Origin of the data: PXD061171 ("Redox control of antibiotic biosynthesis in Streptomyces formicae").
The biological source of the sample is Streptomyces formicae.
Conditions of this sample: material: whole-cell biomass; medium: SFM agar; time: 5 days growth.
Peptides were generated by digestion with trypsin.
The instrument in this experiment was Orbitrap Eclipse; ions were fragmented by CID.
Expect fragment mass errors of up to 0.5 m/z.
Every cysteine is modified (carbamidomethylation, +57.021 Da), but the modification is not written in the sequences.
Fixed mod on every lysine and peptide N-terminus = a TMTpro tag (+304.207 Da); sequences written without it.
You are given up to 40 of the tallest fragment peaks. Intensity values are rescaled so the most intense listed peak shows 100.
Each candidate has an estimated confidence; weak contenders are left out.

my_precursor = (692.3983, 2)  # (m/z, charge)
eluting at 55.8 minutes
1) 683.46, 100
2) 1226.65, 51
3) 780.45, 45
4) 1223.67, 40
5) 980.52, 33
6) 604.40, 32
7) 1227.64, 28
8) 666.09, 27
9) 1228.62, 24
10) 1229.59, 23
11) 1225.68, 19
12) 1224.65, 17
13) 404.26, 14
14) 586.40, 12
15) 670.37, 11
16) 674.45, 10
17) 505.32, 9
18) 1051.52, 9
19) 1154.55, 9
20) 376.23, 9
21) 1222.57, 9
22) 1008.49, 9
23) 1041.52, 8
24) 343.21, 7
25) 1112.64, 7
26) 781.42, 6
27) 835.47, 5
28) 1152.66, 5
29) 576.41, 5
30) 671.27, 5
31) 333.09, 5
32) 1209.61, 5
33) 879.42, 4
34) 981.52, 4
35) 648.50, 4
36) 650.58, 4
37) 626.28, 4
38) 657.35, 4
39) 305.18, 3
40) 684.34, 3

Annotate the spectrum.
343.21: y3, 626.28: y6, 780.45: y8, 879.42: y9, 980.52: y10, 404.26: b1, 505.32: b2, 604.40: b3, 1041.52: b8, 1112.64: b9, 1209.61: b10, 586.40: b3-H2O, 376.23: a1, 576.41: a3, 781.42: y8 isotope, 981.52: y10 isotope

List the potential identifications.
VTVPGPGEAPR (prob. 99%)

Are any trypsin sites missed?
Missed sites: 0.